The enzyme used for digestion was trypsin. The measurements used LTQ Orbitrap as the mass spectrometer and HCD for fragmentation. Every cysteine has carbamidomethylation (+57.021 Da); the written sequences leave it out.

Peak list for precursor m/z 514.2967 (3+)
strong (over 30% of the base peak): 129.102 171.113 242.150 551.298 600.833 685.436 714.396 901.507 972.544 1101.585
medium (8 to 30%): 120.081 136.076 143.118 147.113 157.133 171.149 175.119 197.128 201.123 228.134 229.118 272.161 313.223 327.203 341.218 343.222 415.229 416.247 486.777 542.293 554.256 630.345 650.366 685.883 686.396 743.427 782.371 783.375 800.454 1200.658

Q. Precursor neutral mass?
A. A neutral mass of 1539.868 Da follows from (m/z − 1.00728) × 3.

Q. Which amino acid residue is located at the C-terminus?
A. Lysine, symbol K.

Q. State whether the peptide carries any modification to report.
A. No modifications to list.

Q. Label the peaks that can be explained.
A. y11 2+ at 600.83, b2 at 171.11, y9 at 972.54, y14 2+ at 714.40, y10 2+ at 551.30, b3 at 242.15, y10 at 1101.59, y6 at 685.44, y8 at 901.51, y1-H2O at 129.10, y12 2+ at 650.37, y9 2+ at 486.78, internal-GAV at 228.13, a2 at 143.12, a4 at 313.22, y2-NH3 at 201.12, internal-VE at 229.12, y13 2+ at 685.88, y10-H2O 2+ at 542.29, y7 at 800.45, y6 2+ at 343.22, y4 at 416.25, y11 at 1200.66, y1 at 147.11, b4 at 341.22, internal-GAVV at 327.20

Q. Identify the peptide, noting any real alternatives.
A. LGAVVEATDLRPTAK
Posterior probability: 99%

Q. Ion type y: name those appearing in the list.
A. y1, y4, y6, y7, y8, y9, y10, y11, y12, y13 and y14.